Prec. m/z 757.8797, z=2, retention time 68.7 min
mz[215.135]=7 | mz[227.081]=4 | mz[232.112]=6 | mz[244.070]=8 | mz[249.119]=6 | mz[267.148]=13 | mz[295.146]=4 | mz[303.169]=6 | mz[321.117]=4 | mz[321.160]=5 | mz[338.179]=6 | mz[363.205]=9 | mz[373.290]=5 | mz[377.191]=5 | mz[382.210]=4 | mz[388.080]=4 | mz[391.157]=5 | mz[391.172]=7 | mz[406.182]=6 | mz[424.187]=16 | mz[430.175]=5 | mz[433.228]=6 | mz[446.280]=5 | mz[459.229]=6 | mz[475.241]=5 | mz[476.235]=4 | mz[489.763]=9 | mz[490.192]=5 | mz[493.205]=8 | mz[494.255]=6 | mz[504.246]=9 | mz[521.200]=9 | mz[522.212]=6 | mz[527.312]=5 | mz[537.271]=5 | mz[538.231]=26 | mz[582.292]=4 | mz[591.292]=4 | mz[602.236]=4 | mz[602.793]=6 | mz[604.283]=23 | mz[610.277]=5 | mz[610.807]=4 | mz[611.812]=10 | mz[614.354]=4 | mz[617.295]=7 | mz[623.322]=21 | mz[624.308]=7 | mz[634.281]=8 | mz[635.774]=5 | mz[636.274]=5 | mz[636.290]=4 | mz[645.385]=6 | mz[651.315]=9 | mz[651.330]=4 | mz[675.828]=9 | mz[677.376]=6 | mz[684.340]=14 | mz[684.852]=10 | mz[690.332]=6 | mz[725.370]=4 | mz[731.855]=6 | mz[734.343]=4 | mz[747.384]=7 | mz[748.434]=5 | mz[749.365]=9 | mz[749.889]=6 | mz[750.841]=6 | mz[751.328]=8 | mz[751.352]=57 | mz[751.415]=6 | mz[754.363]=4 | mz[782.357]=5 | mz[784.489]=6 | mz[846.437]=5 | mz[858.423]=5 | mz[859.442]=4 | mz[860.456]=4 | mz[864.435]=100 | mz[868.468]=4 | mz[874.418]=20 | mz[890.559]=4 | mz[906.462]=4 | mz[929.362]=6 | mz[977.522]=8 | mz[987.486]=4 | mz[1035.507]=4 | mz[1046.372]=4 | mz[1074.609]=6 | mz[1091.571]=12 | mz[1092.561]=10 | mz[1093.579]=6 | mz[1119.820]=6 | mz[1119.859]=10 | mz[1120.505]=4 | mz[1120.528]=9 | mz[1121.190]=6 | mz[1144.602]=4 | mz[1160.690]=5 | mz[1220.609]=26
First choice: FFENIIFEHYR (secure)
Calculated monoisotopic mass: 1513.7354 Da; Intensity explained: 48%; Bond coverage: 9 of 10; Measured neutral mass: 1513.745 Da; Order not fixed by the main ion series: Y10-R11
Ion assignments:
338.179,y2
475.241,y3
604.283,y4
751.352,y5
864.435,y6
977.522,y7
1091.571,y8
1220.609,y9
610.807,y9(2+)
684.340,y10(2+)
295.146,b2
424.187,b3
538.231,b4
651.315,b5
321.160,y2-17
675.828,y10-17(2+)
406.182,b3-18
521.200,b4-17
634.281,b5-17
267.148,a2
623.322,a5
749.365,prec-17(2+)
430.175,internal EHY
504.246,internal FENI

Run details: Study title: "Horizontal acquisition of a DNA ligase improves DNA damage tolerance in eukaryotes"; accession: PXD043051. Sample origin: Adineta vaga. Conditions of this sample: material: whole animal soluble protein extract. Peptides were produced with trypsin as the protease. Acquired on timsTOF Pro.